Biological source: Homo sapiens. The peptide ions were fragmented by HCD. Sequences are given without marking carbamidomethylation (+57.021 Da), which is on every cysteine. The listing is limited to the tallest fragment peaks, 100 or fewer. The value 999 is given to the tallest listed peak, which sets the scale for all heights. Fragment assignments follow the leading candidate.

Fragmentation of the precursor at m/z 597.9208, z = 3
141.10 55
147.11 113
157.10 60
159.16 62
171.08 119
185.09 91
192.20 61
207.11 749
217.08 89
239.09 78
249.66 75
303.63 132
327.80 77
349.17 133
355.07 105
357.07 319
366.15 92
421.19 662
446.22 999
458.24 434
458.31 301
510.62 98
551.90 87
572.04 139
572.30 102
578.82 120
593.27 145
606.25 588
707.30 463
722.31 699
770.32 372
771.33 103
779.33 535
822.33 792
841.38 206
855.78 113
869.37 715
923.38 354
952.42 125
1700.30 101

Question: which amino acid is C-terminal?
It is lysine (K).

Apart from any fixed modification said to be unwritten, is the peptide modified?
Yes - deamidation on N9.

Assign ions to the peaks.
147.11 (y1), 349.17 (y3), 446.22 (y4), 606.25 (y5), 303.63 (y5^2+), 707.30 (y6), 822.33 (y7), 923.38 (y8), 779.33 (y13^2+), 593.27 (b5), 722.31 (b6), 869.37 (b7), 770.32 (y13-H2O^2+), 952.42 (b8-H2O), 207.11 (a2), 841.38 (a7), 157.10 (internal PS-CO), 185.09 (internal PS), 217.08 (internal TN(+0.98))

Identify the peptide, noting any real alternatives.
AYSRDEFTN(+0.98)TCPSDK [confident]

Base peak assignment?
The ion y4 gives the peak at m/z 446.22; it corresponds to the last 4 residues (PSDK), charge 1+.

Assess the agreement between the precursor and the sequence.
The deviation from the calculated m/z of 597.9212 is -0.7 ppm.